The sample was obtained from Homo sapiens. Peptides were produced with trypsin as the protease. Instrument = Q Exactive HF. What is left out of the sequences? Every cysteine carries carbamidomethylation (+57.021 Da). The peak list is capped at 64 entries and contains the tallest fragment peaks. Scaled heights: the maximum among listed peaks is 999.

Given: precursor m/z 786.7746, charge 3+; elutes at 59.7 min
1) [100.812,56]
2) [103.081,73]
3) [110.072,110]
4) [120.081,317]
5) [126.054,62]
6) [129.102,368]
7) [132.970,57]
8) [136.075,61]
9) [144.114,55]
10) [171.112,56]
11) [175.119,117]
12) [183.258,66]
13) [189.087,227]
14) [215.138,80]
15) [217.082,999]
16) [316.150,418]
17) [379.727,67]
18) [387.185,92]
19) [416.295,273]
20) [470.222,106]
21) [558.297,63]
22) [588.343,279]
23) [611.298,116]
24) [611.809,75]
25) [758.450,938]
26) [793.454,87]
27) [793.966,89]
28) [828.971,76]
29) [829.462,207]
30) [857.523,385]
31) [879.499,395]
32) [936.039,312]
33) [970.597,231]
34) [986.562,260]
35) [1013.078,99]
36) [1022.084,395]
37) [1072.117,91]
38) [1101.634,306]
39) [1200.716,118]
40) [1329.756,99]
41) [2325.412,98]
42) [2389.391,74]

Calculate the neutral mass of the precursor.
2357.302 Da, from (m/z − 1.00728) × 3.

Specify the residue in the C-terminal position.
R, that is, arginine.

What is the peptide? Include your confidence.
SEVATLTAAGKEVMLVGIGDKIR
How sure: 99%

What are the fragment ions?
175.119 = y1; 416.295 = y3; 588.343 = y5; 758.450 = y7; 379.727 = y7²⁺; 857.523 = y8; 970.597 = y9; 1101.634 = y10; 1200.716 = y11; 1329.756 = y12; 793.454 = y15²⁺; 828.971 = y16²⁺; 879.499 = y17²⁺; 936.039 = y18²⁺; 986.562 = y19²⁺; 1022.084 = y20²⁺; 217.082 = b2; 316.150 = b3; 387.185 = b4; 1013.078 = y20-H2O²⁺; 470.222 = b5-H2O; 189.087 = a2; 171.112 = internal VA; 215.138 = internal TL

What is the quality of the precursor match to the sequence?
Taking 786.7736 as the calculated m/z, the error equals +1.3 ppm.

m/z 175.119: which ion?
At m/z 175.119: y1, corresponding to the last residue (R), charge 1+.

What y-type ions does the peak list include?
y1, y3, y5, y7, y8, y9, y10, y11, y12, y15, y16, y17, y18, y19 and y20.

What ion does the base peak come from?
m/z 217.082 corresponds to b2, i.e. the first 2 residues (SE), charge 1+.